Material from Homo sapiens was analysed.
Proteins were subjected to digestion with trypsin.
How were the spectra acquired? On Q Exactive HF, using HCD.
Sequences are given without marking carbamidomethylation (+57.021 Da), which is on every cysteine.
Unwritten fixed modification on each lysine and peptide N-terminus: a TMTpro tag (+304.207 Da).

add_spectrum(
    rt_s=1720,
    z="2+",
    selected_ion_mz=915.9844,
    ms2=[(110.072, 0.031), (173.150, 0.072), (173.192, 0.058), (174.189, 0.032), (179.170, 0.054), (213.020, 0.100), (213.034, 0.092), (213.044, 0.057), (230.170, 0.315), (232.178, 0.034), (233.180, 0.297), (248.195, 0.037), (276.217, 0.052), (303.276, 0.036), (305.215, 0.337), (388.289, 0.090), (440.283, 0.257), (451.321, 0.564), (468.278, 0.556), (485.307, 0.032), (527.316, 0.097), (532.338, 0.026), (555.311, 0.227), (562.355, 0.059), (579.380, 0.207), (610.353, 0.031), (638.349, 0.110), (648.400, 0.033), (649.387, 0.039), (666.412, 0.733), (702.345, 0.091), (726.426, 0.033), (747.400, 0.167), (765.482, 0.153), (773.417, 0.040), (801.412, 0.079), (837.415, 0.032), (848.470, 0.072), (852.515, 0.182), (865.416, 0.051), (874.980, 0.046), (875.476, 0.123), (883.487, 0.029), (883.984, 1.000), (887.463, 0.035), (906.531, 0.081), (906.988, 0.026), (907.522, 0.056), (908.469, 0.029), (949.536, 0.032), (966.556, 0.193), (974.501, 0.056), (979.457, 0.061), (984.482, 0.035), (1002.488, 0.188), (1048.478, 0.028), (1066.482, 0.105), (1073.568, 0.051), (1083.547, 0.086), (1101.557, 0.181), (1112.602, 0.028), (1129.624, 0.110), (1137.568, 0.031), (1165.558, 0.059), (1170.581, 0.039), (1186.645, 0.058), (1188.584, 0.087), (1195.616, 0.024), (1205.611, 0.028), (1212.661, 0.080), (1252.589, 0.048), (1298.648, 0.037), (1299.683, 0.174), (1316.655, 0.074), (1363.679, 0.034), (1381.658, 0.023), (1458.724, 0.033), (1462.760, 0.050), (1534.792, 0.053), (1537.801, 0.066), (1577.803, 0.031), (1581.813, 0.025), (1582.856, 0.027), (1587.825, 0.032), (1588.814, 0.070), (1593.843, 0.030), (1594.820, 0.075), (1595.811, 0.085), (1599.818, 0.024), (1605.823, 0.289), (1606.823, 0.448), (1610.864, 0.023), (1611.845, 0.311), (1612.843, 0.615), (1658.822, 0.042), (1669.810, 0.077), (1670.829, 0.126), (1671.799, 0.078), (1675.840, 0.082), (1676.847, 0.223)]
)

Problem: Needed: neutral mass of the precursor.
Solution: The m/z less the proton mass (1.00728), all multiplied by 2, is 1829.954 Da.

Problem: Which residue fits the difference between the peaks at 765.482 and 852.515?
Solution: The spacing comes out at 87.033. That corresponds to serine (S), residue mass 87.032.

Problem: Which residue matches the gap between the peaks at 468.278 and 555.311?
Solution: The gap is 87.033, which matches serine (S), residue mass 87.032.

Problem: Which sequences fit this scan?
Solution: {"YSM[Oxidation]YNSVSQK": "99%"}

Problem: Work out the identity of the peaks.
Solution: 451.321 y1, 579.380 y2, 666.412 y3, 765.482 y4, 852.515 y5, 966.556 y6, 1129.624 y7, 1363.679 y9, 468.278 b1, 555.311 b2, 702.345 b3, 865.416 b4, 979.457 b5, 1066.482 b6, 1165.558 b7, 1252.589 b8, 562.355 y2-NH3, 648.400 y3-H2O, 649.387 y3-NH3, 949.536 y6-NH3, 1112.602 y7-NH3, 1212.661 y8-CH4SO, 1299.683 y9-CH4SO, 638.349 b3-CH4SO, 801.412 b4-CH4SO, 1002.488 b6-CH4SO, 1048.478 b6-H2O, 1101.557 b7-CH4SO, 1188.584 b8-CH4SO, 1316.655 b9-CH4SO, 440.283 a1, 527.316 a2, 837.415 a4, 883.984 precursor-CH4SO^2, 906.988 precursor-H2O^2, 305.215 cleaved tag